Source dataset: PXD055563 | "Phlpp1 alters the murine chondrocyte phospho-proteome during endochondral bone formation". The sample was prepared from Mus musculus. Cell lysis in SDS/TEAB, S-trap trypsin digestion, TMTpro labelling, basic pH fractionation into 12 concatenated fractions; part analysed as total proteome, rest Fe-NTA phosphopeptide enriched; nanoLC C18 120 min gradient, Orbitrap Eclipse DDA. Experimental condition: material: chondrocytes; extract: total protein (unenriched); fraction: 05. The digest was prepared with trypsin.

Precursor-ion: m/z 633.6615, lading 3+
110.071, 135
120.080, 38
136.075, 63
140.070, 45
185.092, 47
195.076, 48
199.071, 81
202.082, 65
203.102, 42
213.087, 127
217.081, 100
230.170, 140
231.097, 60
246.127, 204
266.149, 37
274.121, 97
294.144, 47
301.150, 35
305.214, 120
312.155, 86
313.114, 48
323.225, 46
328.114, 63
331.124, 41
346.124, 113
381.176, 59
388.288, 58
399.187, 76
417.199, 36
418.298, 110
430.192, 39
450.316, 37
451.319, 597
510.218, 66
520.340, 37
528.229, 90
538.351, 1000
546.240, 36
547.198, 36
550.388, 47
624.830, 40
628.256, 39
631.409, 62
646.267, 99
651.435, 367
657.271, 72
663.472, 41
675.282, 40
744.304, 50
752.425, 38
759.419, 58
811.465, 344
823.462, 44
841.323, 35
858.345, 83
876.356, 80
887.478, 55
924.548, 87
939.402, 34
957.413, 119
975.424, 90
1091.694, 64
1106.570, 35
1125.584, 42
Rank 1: ETVSEESNVLC(cam)LSK(tmtpro)
Confidence in the match: confident
Modifications: carbamidomethylation on C11 and a TMTpro tag on K14 | Formula: C73[13C]7H136N18[15N]2O30S | Theoretical neutral mass: 1897.9627 Da | Mass error: -0.0 ppm | Explained intensity: 72% | Backbone bonds with an ion: 10 of 13 | From protein: Elongation factor 2 (Eef2, P58252) | Precursor neutral mass: 1897.963 Da
Fragment ions: SE-H2O internal = 199.071, SN internal = 202.082, a2 = 203.102, b2-H2O = 213.087, SE internal = 217.081, b2 = 231.097, LC(cam)-CO internal = 246.127, LC(cam) internal = 274.121, SNV internal = 301.150, whole tag = 305.214, b3-H2O = 312.155, ESN-H2O internal = 313.114, SEE-H2O internal = 328.114, ESN internal = 331.124, SEE internal = 346.124, b4-H2O = 399.187, b4 = 417.199, ESNV internal = 430.192, y1 = 451.319, y2-H2O = 520.340, b5-H2O = 528.229, y2 = 538.351, b5 = 546.240, y3 = 651.435, b6-H2O = 657.271, b6 = 675.282, b7-H2O = 744.304, y4 = 811.465, b8-H2O = 858.345, b8 = 876.356, y5 = 924.548, b9-H2O = 957.413, b9 = 975.424